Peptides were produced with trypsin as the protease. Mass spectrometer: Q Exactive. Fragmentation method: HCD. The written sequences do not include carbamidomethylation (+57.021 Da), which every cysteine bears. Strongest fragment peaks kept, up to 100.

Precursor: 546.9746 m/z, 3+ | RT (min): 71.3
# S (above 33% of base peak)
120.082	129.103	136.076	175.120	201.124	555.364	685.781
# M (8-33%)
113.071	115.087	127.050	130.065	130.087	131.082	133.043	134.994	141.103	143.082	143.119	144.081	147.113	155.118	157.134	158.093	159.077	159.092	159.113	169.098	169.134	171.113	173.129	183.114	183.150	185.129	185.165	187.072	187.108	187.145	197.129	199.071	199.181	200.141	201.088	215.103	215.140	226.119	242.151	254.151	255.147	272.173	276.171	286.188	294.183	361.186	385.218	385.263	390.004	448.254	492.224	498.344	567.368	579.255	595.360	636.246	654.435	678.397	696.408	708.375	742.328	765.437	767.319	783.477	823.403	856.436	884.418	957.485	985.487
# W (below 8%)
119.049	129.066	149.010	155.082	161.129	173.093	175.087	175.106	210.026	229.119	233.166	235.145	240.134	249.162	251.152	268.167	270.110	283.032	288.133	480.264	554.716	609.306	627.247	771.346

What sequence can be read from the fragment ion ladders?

The 3+ precursor at m/z 546.9746 corresponds to a neutral mass of 1637.902 Da.

y series, reading in from the C-terminus, initial value water plus a proton (19.018):
y1 175.120: +156.102 = R
y2 272.173: +97.053 = P
y3 385.263: +113.090 = L/I
y4 498.344: +113.081 = L/I
y5 555.364: +57.020 = G
y6 654.435: +99.071 = V
y7 783.477: +129.042 = E
From the last y ion up to MH+: 855.43 = an unread stretch

Starting from a proton (1.007), the b series reads from the N-terminus:
b2 229.119: +228.112 = a gap that may be D + L/I, or E + V, or M + P (this step gives no order)
b3 385.218: +156.099 = R
b5 595.360: +210.142 = a gap that may be L/I + P (this step gives no order)
b6 696.408: +101.048 = T
b7 856.436: +160.028 = C(+57.02)
b8 985.487: +129.051 = E

Putting the steps together: [228.112]R[210.142]TCEVGLLPR. This is not a full sequence. Mass does not tell L from I, so L stands for either.

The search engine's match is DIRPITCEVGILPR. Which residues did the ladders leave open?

The gap of 228.112 is DI, calculated 228.111.
The gap of 210.142 is PI, calculated 210.137.
Peptide mass: 1637.892 Da (calculated).

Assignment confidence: confident, 99%
Fragment annotation: 133.043 immonium C(cam), 158.093 y1-NH3, 175.120 y1, 201.124 a2, 229.119 b2, 255.147 y2-NH3, 272.173 y2, 385.218 b3, 385.263 y3, 498.344 y4, 555.364 y5, 567.368 a5, 595.360 b5, 654.435 y6, 678.397 b6-H2O, 696.408 b6, 783.477 y7, 856.436 b7, 957.485 a8, 985.487 b8